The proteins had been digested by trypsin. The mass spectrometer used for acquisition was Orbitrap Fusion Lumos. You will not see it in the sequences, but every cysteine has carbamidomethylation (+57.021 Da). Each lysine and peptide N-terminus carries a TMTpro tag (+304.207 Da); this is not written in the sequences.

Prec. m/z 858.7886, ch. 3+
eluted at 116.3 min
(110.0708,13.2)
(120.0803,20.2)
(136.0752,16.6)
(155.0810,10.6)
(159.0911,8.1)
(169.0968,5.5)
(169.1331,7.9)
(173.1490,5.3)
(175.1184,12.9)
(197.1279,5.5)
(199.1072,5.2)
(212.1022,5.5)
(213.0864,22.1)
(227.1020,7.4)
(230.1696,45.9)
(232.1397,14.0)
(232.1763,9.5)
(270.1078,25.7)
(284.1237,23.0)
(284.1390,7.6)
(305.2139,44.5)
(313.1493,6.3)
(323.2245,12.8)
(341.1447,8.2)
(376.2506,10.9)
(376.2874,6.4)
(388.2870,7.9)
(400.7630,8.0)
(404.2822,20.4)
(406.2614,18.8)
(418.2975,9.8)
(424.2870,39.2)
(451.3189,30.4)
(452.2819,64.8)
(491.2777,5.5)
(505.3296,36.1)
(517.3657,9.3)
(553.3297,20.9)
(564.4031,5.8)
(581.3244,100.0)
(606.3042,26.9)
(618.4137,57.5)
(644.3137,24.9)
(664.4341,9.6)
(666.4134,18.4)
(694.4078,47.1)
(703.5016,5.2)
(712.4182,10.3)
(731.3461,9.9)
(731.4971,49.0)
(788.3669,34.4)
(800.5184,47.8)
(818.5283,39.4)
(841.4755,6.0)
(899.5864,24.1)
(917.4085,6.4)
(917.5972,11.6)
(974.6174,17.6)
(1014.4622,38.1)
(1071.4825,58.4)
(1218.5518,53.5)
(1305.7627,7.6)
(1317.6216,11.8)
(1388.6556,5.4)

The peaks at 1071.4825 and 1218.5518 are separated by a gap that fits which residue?
A gap of 147.0693 fits phenylalanine (F), residue mass 147.0684.

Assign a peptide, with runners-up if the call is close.
TVLLSVGPDAVFGPEGSPWEGR
P(correct): 0.99

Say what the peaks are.
1071.48 -> y10, 618.41 -> b3, 1218.55 -> y11, 731.50 -> b4, 800.52 -> b5-H2O, 305.21 -> cleaved tag, 818.53 -> b5, 1014.46 -> y9, 505.33 -> b2, 788.37 -> y7, 270.11 -> internal-GPD, 644.31 -> y5, 899.59 -> b6-H2O, 284.12 -> internal-PDA, 213.09 -> internal-PD, 120.08 -> imm. F, 406.26 -> b1, 974.62 -> b7, 232.14 -> y2, 175.12 -> y1, 1317.62 -> y12, 917.60 -> b6, 155.08 -> internal-GP, 731.35 -> y6, 341.14 -> internal-GPDA, 159.09 -> imm. W, 284.14 -> internal-PW, 227.10 -> internal-PE, 917.41 -> y8, 1388.66 -> y13, 199.11 -> internal-PE-CO, 703.50 -> a4

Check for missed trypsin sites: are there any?
None were missed.

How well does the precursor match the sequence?
Calculated m/z 858.7890 implies an error of -0.4 ppm.

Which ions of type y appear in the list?
y1, y2, y5, y6, y7, y8, y9, y10, y11, y12 and y13.